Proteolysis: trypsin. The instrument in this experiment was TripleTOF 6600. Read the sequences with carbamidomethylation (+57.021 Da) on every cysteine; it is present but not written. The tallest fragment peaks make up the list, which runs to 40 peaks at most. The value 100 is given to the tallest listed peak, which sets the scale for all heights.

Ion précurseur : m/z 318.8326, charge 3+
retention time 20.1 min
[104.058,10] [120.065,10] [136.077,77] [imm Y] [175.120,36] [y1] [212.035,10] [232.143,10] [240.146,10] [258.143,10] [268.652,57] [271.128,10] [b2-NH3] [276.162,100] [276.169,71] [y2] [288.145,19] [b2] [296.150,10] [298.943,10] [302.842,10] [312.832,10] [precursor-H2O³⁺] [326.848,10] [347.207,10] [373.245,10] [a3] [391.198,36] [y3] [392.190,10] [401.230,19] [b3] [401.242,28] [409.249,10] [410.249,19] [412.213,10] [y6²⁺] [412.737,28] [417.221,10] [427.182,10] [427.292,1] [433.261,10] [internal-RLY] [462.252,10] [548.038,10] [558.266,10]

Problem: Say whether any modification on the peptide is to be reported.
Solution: No reportable modification.

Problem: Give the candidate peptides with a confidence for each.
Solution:
1. MRLYDTR: 0.99

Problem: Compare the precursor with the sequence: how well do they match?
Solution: That is an error of +0.7 ppm, since the calculated m/z is 318.8324.